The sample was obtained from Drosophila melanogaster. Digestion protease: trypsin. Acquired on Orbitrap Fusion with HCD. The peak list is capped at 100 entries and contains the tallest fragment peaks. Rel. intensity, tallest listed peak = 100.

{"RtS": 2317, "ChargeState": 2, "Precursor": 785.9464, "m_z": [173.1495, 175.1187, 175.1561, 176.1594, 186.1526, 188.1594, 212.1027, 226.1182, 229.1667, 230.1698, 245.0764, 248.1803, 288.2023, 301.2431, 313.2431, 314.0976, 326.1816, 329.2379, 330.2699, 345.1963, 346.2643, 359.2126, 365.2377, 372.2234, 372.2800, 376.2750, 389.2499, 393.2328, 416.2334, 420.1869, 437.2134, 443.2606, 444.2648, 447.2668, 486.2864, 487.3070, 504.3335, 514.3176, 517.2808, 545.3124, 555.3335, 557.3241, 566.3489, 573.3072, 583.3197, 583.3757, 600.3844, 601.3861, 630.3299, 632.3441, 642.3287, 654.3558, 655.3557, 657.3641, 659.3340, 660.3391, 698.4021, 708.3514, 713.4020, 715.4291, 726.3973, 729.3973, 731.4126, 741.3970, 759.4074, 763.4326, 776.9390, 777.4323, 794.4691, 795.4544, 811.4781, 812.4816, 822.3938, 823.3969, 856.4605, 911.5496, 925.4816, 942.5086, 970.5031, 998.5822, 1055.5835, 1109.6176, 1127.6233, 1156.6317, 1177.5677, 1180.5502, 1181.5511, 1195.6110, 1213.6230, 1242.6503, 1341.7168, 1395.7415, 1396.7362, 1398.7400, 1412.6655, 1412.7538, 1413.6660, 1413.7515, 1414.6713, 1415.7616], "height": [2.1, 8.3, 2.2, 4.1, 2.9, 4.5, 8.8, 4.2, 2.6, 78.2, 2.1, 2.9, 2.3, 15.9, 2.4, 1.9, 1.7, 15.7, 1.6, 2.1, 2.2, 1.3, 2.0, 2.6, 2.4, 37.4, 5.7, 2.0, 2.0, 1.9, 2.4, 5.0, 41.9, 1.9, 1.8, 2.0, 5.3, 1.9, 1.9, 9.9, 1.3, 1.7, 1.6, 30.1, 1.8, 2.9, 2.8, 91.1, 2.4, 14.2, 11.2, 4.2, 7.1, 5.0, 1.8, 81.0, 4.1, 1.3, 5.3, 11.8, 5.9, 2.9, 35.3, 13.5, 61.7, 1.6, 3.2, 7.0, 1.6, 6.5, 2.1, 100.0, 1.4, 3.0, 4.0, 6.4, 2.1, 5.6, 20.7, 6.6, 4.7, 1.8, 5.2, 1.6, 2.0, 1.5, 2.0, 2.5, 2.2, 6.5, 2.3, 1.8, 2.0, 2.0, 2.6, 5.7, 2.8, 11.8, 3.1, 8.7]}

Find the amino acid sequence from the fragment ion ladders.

Taking the precursor at m/z 785.9464 with its charge of 2+, we get a neutral mass of 1569.878 Da.

y ladder (C-terminus first), start = water + proton (19.018):
y1 376.2750: +357.2572 = K(+229.16)
y2 504.3335: +128.0585 = Q
y3 601.3861: +97.0526 = P
y4 715.4291: +114.0430 = N
y5 812.4816: +97.0525 = P
y6 911.5496: +99.0680 = V
y7 998.5822: +87.0326 = S
y8 1127.6233: +129.0411 = E
y9 1242.6503: +115.0270 = D
Intact peptide (MH+) less the final y ion: 328.24 = V with the terminal +229.16

Start at 1.007 (a proton) and follow the b series from the N-terminus:
b1 329.2379: +328.2306 = V with the terminal +229.16
b2 444.2648: +115.0269 = D
b3 573.3072: +129.0424 = E
b4 660.3391: +87.0319 = S
b5 759.4074: +99.0683 = V
b6 856.4605: +97.0531 = P
b7 970.5031: +114.0426 = N
b9 1195.6110: +225.1079 = a gap (could be P + Q, in either order)
From the last b ion up to MH+ less water: 357.26 = K(+229.16)

Spectrum assigned to [+229.1629]-VDESVPNPQK[+229.1629] (calc. 1569.877 Da).

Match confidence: 0.99
Fragment matches: 376.2750 y(1)+, 504.3335 y(2)+, 601.3861 y(3)+, 715.4291 y(4)+, 812.4816 y(5)+, 911.5496 y(6)+, 998.5822 y(7)+, 1127.6233 y(8)+, 1242.6503 y(9)+, 329.2379 b(1)+, 444.2648 b(2)+, 573.3072 b(3)+, 660.3391 b(4)+, 759.4074 b(5)+, 856.4605 b(6)+, 970.5031 b(7)+, 1195.6110 b(9)+, 487.3070 y(2)-NH3+, 583.3757 y(3)-H2O+, 698.4021 y(4)-NH3+, 795.4544 y(5)-NH3+, 1109.6176 y(8)-H2O+, 642.3287 b(4)-H2O+, 741.3970 b(5)-H2O+, 301.2431 a(1)+, 545.3124 a(3)+, 632.3441 a(4)+, 731.4126 a(5)+, 942.5086 a(7)+, 776.9390 prec-H2O++, 777.4323 prec-NH3++, 212.1027 int(PN), 226.1182 int(PQ), 245.0764 int(DE), 437.2134 int(PNPQ), 230.1698 cleaved tag